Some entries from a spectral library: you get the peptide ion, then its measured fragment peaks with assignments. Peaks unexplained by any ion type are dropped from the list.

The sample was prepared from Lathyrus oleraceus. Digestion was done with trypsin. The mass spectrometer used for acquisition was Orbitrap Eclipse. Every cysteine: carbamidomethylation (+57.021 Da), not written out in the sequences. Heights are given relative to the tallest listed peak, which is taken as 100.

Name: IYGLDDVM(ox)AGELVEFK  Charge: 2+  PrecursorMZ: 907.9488
120.081; 8 (immonium F)
129.102; 7 (y1-H2O)
136.075; 56 (immonium Y)
147.113; 12 (y1)
221.092; 8 (YG internal)
249.160; 100 (a2)
277.155; 37 (b2)
286.139; 7 (GLD internal)
294.181; 37 (y2)
334.177; 88 (b3)
371.193; 10 (AGEL internal)
401.168; 11 (GLDD internal)
405.214; 28 (y3-H2O)
423.224; 30 (y3)
449.203; 19 (YGLD internal)
522.293; 22 (y4)
635.378; 19 (y5)
764.418; 8 (y6)
821.441; 39 (y7)
892.478; 44 (y8)
975.514; 28 (y9-CH4SO)
976.517; 33 (y9-CH4SO isotope)
1039.513; 45 (y9)
1040.516; 56 (y9 isotope)
1074.584; 9 (y10-CH4SO)
1138.581; 13 (y10)
1253.611; 13 (y11)
1304.634; 14 (y12-CH4SO)
1368.638; 20 (y12)
1474.735; 8 (y14-CH4SO)
1538.735; 11 (y14)
Confidence in the match: 99%

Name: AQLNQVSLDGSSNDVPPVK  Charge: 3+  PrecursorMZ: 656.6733
129.101; 3 (y1-H2O)
130.085; 4 (y1-NH3)
147.112; 6 (y1)
169.133; 2 (VP-CO internal)
173.128; 8 (SL-CO internal)
183.076; 7 (b2-NH3)
197.128; 2 (VP internal)
200.102; 12 (b2)
201.123; 4 (SL internal)
202.082; 3 (SN internal)
228.134; 3 (LN internal)
229.118; 3 (LD internal)
243.108; 5 (NQ internal)
294.181; 7 (VPP internal)
313.187; 5 (b3)
316.150; 4 (SLD internal)
317.109; 3 (SND internal)
342.178; 3 (NQV internal)
343.234; 13 (y3)
356.193; 8 (QLN internal)
422.277; 5 (y4-H2O)
427.230; 4 (b4)
440.287; 100 (y4)
455.260; 3 (LNQV internal)
538.266; 5 (b5-NH3)
539.356; 12 (y5)
555.289; 12 (b5)
637.333; 5 (b6-NH3)
723.379; 5 (b7-H2O)
724.369; 4 (b7-NH3)
741.390; 4 (b7)
768.426; 9 (y7)
836.460; 2 (b8-H2O)
838.434; 2 (y8-NH3)
855.456; 14 (y8)
942.493; 6 (y9)
952.474; 10 (b9-NH3)
981.495; 2 (y10-H2O)
982.484; 2 (y10-NH3)
999.513; 13 (y10)
1026.531; 2 (b10)
1096.531; 5 (b11-NH3)
1114.540; 17 (y11)
1227.626; 3 (y12)
1314.657; 6 (y13)
Confidence in the match: 99%

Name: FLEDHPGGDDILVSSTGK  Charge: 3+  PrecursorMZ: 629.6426
110.071; 9 (immonium H)
120.081; 95 (immonium F)
129.102; 19 (y1-H2O)
130.086; 9 (y1-NH3)
147.113; 13 (y1)
199.180; 17 (IL-CO internal)
201.123; 11 (DI-CO internal)
204.134; 19 (y2)
227.175; 7 (IL internal)
229.119; 8 (DI internal)
233.165; 60 (a2)
261.159; 12 (b2)
305.182; 19 (y3)
364.125; 8 (EDH-H2O internal)
382.136; 18 (EDH internal)
392.214; 20 (y4)
442.158; 11 (PGGDD internal)
479.246; 68 (y5)
495.220; 6 (LEDH internal)
542.223; 12 (b10++)
578.314; 85 (y6)
614.292; 10 (a5)
623.321; 18 (y13++)
642.289; 18 (b5)
691.398; 67 (y7)
749.360; 14 (y15++)
804.484; 9 (y8)
804.878; 39 (y16-H2O++)
813.883; 53 (y16++)
861.419; 6 (y17-H2O++)
870.425; 43 (y17++)
1083.434; 100 (b10)
1168.532; 11 (a11)
1196.519; 53 (b11)
1245.629; 52 (y13)
1309.600; 15 (b12)
Confidence in the match: 99%